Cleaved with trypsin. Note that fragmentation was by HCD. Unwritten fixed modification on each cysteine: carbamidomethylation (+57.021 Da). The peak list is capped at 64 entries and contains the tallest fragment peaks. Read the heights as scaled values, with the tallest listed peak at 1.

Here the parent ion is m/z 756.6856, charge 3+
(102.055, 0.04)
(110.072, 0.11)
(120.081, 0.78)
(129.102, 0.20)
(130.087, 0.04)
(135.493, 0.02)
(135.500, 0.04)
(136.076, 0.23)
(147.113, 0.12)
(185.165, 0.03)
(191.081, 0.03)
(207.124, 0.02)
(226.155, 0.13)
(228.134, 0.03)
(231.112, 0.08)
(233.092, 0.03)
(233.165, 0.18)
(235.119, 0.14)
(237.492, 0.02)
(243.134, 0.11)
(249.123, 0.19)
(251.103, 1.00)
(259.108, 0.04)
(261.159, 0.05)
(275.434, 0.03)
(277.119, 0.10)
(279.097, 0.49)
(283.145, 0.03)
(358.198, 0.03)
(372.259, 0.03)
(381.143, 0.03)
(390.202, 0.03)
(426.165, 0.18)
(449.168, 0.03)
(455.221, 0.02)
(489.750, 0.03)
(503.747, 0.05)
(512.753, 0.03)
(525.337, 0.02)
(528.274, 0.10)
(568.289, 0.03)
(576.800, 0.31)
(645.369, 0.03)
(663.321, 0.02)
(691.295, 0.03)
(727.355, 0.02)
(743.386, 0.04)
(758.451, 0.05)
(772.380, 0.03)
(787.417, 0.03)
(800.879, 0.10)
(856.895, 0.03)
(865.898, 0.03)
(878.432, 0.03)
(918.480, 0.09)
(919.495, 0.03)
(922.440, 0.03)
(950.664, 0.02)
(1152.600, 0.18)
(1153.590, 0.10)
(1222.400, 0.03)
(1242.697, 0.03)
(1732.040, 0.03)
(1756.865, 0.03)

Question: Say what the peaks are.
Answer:
147.113,y1 +K
645.369,y5
758.451,y6 +L
918.480,y7 +C
528.274,y8^2 +H
1152.600,y9 +P
576.800,y9^2
800.879,y13^2
279.097,b2 +DY
426.165,b3 +F
129.102,y1-18
130.087,y1-17
568.289,y9-17^2
856.895,y14-17^2
251.103,a2
207.124,int PH-28
228.134,int VQ
233.165,int FL-28
235.119,int PH
243.134,int LE
249.123,int EF-28
259.108,int EF-18
261.159,int FL
277.119,int EF
390.202,int FLE
449.168,int FEGD
102.055,imm E
110.072,imm H
120.081,imm F
136.076,imm Y

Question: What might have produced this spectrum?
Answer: DYFLEFEGDPHCLRDVQK (confidence 99%)

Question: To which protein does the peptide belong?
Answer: Guanine nucleotide-binding protein subunit alpha-13 (Gna13, P27601), residues 307 to 324.